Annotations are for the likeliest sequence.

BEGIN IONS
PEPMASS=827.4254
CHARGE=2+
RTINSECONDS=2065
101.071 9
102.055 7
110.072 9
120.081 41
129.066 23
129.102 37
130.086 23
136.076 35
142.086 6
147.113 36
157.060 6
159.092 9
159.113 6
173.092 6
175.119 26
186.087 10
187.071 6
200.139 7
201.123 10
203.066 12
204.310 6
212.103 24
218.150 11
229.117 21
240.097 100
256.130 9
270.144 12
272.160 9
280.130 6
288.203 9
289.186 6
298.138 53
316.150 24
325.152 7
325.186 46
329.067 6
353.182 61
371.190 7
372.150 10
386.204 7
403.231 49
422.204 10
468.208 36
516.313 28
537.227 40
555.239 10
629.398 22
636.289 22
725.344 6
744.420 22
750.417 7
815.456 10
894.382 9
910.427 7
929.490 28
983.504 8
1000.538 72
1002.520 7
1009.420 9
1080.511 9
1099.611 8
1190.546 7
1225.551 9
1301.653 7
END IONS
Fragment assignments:
  147.113 y1
  218.150 y2
  289.186 y3
  403.231 y4
  516.313 y5
  629.398 y6
  744.420 y7
  815.456 y8
  929.490 y9
  1000.538 y10
  1099.611 y11
  1301.653 y13
  240.097 b2
  353.182 b3
  468.208 b4
  555.239 b5
  725.344 b7
  910.427 b9
  129.102 y1-H2O
  130.086 y1-NH3
  200.139 y2-H2O
  201.123 y2-NH3
  272.160 y3-NH3
  386.204 y4-NH3
  983.504 y10-NH3
  537.227 b5-H2O
  636.289 b6-H2O
  212.103 a2
  325.186 a3
  186.087 internal AN
  187.071 internal AD
  203.066 internal DS
  229.117 internal ID
  298.138 internal IDS-H2O
  316.150 internal IDS
  372.150 internal ANAD
  101.071 immonium Q
ID: (-17.03)-QQIDSVANADIINAAK (confidence 99%)
Calculated mass: 1652.8370 Da
Backbone bonds with an ion: 14 of 15
From protein: Cytochrome b-c1 complex subunit 2, mitochondrial (UQCRC2, P22695)
Residues: 414-429
Protein's organism: Homo sapiens

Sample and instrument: The sample comes from Homo sapiens. Fragmentation mode: HCD.